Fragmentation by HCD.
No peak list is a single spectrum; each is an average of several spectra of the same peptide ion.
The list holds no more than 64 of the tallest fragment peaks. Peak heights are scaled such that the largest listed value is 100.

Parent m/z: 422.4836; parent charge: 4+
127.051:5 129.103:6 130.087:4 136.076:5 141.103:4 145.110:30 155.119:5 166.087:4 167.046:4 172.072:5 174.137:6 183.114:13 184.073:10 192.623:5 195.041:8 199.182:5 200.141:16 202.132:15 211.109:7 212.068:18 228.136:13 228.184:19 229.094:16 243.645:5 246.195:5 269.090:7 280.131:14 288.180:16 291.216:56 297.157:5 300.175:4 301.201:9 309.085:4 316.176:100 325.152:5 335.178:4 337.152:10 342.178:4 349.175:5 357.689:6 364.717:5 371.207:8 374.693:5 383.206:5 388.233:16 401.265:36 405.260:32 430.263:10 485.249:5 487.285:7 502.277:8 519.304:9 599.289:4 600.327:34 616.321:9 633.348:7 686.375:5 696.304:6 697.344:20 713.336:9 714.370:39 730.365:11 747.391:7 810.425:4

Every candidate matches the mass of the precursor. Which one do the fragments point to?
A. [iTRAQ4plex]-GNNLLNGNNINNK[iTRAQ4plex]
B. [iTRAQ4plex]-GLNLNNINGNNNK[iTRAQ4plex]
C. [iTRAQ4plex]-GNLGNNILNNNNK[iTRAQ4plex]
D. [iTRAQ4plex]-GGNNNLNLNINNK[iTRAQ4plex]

C. Ion types: b and y; matched: 6 for A, 5 for B, 11 for C and 7 for D.

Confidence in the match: 99%
Interpreted peaks:
b2	316.176
y1	291.216
b6	714.370
a3	401.265
b5	600.327
y2	405.260
cleaved tag	145.110
b6-NH3	697.344
y2-NH3	388.233
a2	288.180
int(NN)	229.094
int(NL-CO)	200.141
b1	202.132
int(NL)	228.136
y5-NH3	730.365
y3	519.304
y4-NH3	616.321
y3-NH3	502.277
y7++	487.285
y5	747.391
y4	633.348
a1	174.137
y11++	686.375
int(GN)	172.072
int(NNI)	342.178
b7-NH3	810.425